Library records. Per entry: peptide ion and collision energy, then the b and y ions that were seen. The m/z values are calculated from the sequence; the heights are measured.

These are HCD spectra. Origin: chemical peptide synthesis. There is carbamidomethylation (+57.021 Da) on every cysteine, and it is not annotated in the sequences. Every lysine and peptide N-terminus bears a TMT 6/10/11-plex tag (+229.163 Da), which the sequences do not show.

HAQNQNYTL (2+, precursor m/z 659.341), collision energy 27
233.150/0.15 "y2"
340.688/0.02 "b4²⁺"
367.229/0.05 "b1"
396.213/0.05 "y3"
404.717/0.18 "b5²⁺"
438.266/0.04 "b2"
461.738/1.00 "b6²⁺"
510.256/0.01 "y4"
543.270/0.98 "b7²⁺"
566.325/0.10 "b3"
593.794/0.33 "b8²⁺"
680.368/0.06 "b4"
808.426/0.10 "b5"
922.469/0.11 "b6"
1085.533/0.06 "b7"

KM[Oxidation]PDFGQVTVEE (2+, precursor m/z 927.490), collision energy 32
148.060/0.02 "y1"
277.103/0.10 "y2"
376.171/0.03 "y3"
477.219/0.03 "y4"
575.820/0.11 "b6²⁺"
587.428/0.24 "b1"
639.849/1.00 "b7²⁺"
689.384/0.69 "b8²⁺"
734.464/0.11 "b2"
739.908/0.73 "b9²⁺"
789.442/0.22 "b10²⁺"
853.963/0.21 "b11²⁺"
946.543/0.07 "b4"
1093.612/0.02 "b5"
1120.516/0.01 "y10"
1150.633/0.02 "b6"
1278.692/0.07 "b7"
1377.760/0.03 "b8"

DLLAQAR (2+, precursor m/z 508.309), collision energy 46
175.119/0.77 "y1"
246.156/0.13 "y2"
345.197/0.92 "b1"
374.215/0.08 "y3"
445.252/0.11 "y4"
458.281/1.00 "b2"
558.336/0.12 "y5"
571.365/0.89 "b3"
642.402/0.36 "b4"
671.420/0.41 "y6"
770.461/0.07 "b5"

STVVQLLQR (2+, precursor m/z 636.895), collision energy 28
175.119/1.00 "y1"
303.178/0.13 "y2"
317.202/0.46 "b1"
416.262/0.09 "y3"
418.250/0.22 "b2"
517.318/0.31 "b3"
529.346/0.10 "y4"
616.387/0.48 "b4"
657.404/0.21 "y5"
744.445/0.51 "b5"
756.473/0.34 "y6"
855.541/0.16 "y7"
857.529/0.45 "b6"
956.589/0.26 "y8"
970.613/0.29 "b7"
1098.672/0.23 "b8"

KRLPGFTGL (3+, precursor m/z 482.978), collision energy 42
132.102/1.00 "y1"
189.123/0.73 "y2"
290.171/0.07 "y3"
294.218/0.05 "b1²⁺"
372.268/0.38 "b2²⁺"
428.810/0.10 "b3²⁺"
477.337/0.11 "b4²⁺"
505.847/0.70 "b5²⁺"
579.382/0.23 "b6²⁺"
587.428/0.04 "b1"
591.314/0.03 "y6"
629.905/0.08 "b7²⁺"
658.416/0.05 "b8²⁺"

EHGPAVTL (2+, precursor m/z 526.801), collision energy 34
132.102/0.02 "y1"
233.150/0.17 "y2"
325.677/0.18 "b4²⁺"
347.698/0.09 "y7²⁺"
359.213/0.04 "b1"
361.195/1.00 "b5²⁺"
410.729/0.20 "b6²⁺"
461.253/0.07 "b7²⁺"
496.272/0.13 "b2"
553.293/0.24 "b3"
650.346/0.01 "b4"
694.388/0.02 "y7"
721.383/0.13 "b5"
820.451/0.09 "b6"

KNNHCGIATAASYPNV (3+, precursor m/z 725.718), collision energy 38
118.086/0.03 "y1"
232.129/0.34 "y2"
294.218/0.02 "b1²⁺"
329.182/1.00 "y3"
408.261/0.04 "b3²⁺"
476.790/0.25 "b4²⁺"
492.245/0.07 "y4"
556.805/0.23 "b5²⁺"
585.316/0.83 "b6²⁺"
587.428/0.08 "b1"
641.858/0.83 "b7²⁺"
677.377/0.79 "b8²⁺"
701.471/0.03 "b2"
727.901/0.41 "b9²⁺"
763.419/0.51 "b10²⁺"
798.938/0.37 "b11²⁺"
815.514/0.06 "b3"
842.454/0.16 "b12²⁺"
952.573/0.08 "b4"
1112.604/0.03 "b5"

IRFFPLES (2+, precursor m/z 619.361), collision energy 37
106.050/0.09 "y1"
235.092/0.04 "y2"
343.254/0.11 "b1"
348.177/0.01 "y3"
397.250/0.28 "b4²⁺"
445.229/0.12 "y4"
445.776/1.00 "b5²⁺"
499.355/0.10 "b2"
502.318/0.64 "b6²⁺"
566.839/0.83 "b7²⁺"
592.298/0.04 "y5"
646.424/0.07 "b3"
793.492/0.30 "b4"
890.545/0.07 "b5"
895.467/0.07 "y7"
1003.629/0.20 "b6"
1132.672/0.04 "b7"

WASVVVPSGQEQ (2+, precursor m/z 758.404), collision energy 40
147.076/0.27 "y1"
276.119/0.07 "y2"
404.178/0.01 "y3"
416.250/0.29 "b1"
461.199/0.01 "y4"
487.287/0.30 "b2"
574.319/0.76 "b3"
645.284/0.10 "y6"
673.387/1.00 "b4"
772.456/0.89 "b5"
871.524/0.22 "b6"

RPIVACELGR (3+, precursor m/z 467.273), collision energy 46
175.119/1.00 "y1"
193.639/0.12 "b1²⁺"
232.140/0.26 "y2"
242.166/0.09 "b2²⁺"
298.708/0.17 "b3²⁺"
345.224/0.52 "y3"
348.242/0.18 "b4²⁺"
383.760/0.31 "b5²⁺"
386.271/0.15 "b1"
463.776/0.24 "b6²⁺"
474.267/0.26 "y4"
483.324/0.21 "b2"
528.297/0.12 "b7²⁺"
596.408/0.08 "b3"
634.298/0.35 "y5"
695.477/0.10 "b4"
705.335/0.53 "y6"
766.514/0.11 "b5"
804.403/0.27 "y7"
917.487/0.06 "y8"
926.544/0.05 "b6"
1014.540/0.19 "y9"
1055.587/0.02 "b7"

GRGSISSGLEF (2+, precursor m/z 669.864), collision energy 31
166.086/0.08 "y1"
295.129/0.02 "y2"
350.719/0.01 "b5²⁺"
394.235/0.03 "b6²⁺"
437.751/0.03 "b7²⁺"
443.293/0.01 "b2"
466.262/0.19 "b8²⁺"
522.804/0.30 "b9²⁺"
587.325/1.00 "b10²⁺"
700.430/0.02 "b5"
787.462/0.02 "b6"
874.494/0.03 "b7"
931.516/0.15 "b8"
1044.600/0.14 "b9"
1173.642/0.07 "b10"

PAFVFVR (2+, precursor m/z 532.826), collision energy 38
175.119/1.00 "y1"
274.187/0.06 "y2"
398.260/0.18 "b2"
421.256/0.10 "y3"
520.324/0.06 "y4"
545.328/0.58 "b3"
644.397/0.75 "b4"
667.393/0.11 "y5"
738.430/0.12 "y6"
791.465/0.55 "b5"
890.534/0.18 "b6"

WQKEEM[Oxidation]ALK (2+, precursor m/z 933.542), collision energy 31
376.276/1.00 "y1"
416.250/0.34 "b1"
489.360/0.35 "y2"
544.308/0.23 "b2"
560.397/0.27 "y3"
580.329/0.06 "b5²⁺"
653.847/0.03 "b6²⁺"
661.891/0.08 "y7²⁺"
689.365/0.11 "b7²⁺"
707.432/0.15 "y4"
725.921/0.17 "y8²⁺"
745.908/0.20 "b8²⁺"
836.475/0.16 "y5"
965.518/0.14 "y6"
1030.609/0.47 "b4"
1159.651/0.45 "b5"
1306.687/0.09 "b6"
1322.775/0.10 "y7"
1377.724/0.16 "b7"
1450.834/0.08 "y8"
1490.808/0.23 "b8"